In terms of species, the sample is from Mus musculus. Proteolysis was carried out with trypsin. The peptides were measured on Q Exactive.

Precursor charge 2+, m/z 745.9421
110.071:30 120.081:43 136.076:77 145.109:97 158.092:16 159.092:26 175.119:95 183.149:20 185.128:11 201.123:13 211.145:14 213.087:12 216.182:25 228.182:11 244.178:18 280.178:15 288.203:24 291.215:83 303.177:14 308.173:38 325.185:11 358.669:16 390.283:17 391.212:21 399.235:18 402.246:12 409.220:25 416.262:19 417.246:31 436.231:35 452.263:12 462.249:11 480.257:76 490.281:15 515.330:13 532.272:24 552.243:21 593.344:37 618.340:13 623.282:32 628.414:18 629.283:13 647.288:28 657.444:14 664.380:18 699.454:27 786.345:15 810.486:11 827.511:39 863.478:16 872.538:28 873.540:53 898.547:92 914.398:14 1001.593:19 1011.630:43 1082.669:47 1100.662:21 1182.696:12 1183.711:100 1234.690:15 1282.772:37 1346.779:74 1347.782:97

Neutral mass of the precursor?
With 1.00728 as the proton mass, (m/z − 1.00728) × 2 = 1489.870 Da.

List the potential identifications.
[+144.1021]-YTALAQALVLGAR (prob. 99%)

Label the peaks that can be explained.
imm(Y) at 136.076, intact tag at 145.109, y1-NH3+ at 158.092, y1+ at 175.119, internal AL at 185.128, a1+ at 280.178, y3+ at 303.177, b1+ at 308.173, b2-H2O+ at 391.212, y4-NH3+ at 399.235, b2+ at 409.220, y4+ at 416.262, a3+ at 452.263, b3-H2O+ at 462.249, b3+ at 480.257, y5+ at 515.330, b4+ at 593.344, y6+ at 628.414, b5+ at 664.380, y7+ at 699.454, y8-NH3+ at 810.486, y8+ at 827.511, b7+ at 863.478, y9+ at 898.547, y10+ at 1011.630, y11+ at 1082.669, y12+ at 1183.711

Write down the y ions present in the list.
y1, y3, y4, y5, y6, y7, y8, y9, y10, y11 and y12.

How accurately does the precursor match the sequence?
-2.8 ppm, based on a calculated m/z of 745.9442.

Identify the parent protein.
Protein phosphatase 1J (Ppm1j, Q149T7), residues 459 to 471.

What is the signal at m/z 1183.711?
The annotation at m/z 1183.711 is y12+, which stands for the last 12 residues (TALAQALVLGAR), charge 1+.